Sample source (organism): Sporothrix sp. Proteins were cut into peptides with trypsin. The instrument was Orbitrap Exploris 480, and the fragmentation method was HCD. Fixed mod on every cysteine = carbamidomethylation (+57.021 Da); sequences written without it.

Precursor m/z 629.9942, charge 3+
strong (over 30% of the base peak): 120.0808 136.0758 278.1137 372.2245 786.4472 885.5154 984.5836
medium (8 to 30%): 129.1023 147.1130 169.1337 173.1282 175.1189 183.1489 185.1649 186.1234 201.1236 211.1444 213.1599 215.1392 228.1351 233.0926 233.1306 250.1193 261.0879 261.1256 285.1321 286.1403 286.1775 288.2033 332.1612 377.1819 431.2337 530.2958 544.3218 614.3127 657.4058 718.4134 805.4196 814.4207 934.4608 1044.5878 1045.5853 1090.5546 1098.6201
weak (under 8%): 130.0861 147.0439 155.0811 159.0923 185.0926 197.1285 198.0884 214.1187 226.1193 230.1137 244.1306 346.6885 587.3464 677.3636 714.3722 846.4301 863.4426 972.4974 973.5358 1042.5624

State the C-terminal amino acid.
K (lysine).

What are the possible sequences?
1. YPSLSIHGVEGAFSAPGAK - 99%

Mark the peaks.
y1: 147.1130
y4: 372.2245
y6: 530.2958
y7: 677.3636
y9: 805.4196
y10: 934.4608
y12: 1090.5546
y13^2+: 614.3127
y15^2+: 714.3722
y17^2+: 814.4207
b2: 261.1256
y1-H2O: 129.1023
y1-NH3: 130.0861
y2-NH3: 201.1236
a2: 233.1306
APG internal: 226.1193
GVE internal: 286.1403
AFSA internal: 377.1819
Imm-F: 120.0808
Imm-Y: 136.0758